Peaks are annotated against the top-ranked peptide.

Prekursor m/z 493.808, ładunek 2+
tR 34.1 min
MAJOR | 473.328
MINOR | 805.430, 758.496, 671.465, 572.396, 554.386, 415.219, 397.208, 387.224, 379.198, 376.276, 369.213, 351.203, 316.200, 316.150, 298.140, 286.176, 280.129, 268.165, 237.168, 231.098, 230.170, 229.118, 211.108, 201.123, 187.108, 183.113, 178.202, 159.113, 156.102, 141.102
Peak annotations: y(1) +K(+229.16) (376.28); y(2) +P (473.33); y(3) +V (572.40); y(4) +V (671.47); y(5) +S (758.50); b(2) +EV (229.12); b(3) +S (316.15); b(4) +V (415.22); y(3)-H2O (554.39); b(2)-H2O (211.11); b(3)-H2O (298.14); b(4)-H2O (397.21); a(2) (201.12); a(4) (387.22); internal VS-CO (159.11); internal VS (187.11); internal VSV-H2O (268.17); internal VSV (286.18); intact tag (230.17)
Leading candidate: EVSVVPK(+229.16)
Confidence: 99%
Modified residues: a TMT 6/10/11-plex tag on K7
Elemental formula: C42[13C]4H80N9[15N]O13
Calculated mass: 985.6011 Da
Bond coverage: 5 of 6
Order not fixed by the main ion series: E1-V2

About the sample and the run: The sample material stems from Mus musculus. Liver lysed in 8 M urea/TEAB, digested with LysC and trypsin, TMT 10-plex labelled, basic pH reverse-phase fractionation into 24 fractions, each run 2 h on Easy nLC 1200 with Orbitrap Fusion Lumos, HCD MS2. The sample: run type: fraction series; material: liver; genotype: Hlcs floxed; time: 24 h fasted; tmt mix: eGFP-injected control and iCre-injected Hlcs liver knockout; fraction: 23. Proteins were cut into peptides with trypsin. Run on Orbitrap Fusion Lumos, fragmented with HCD.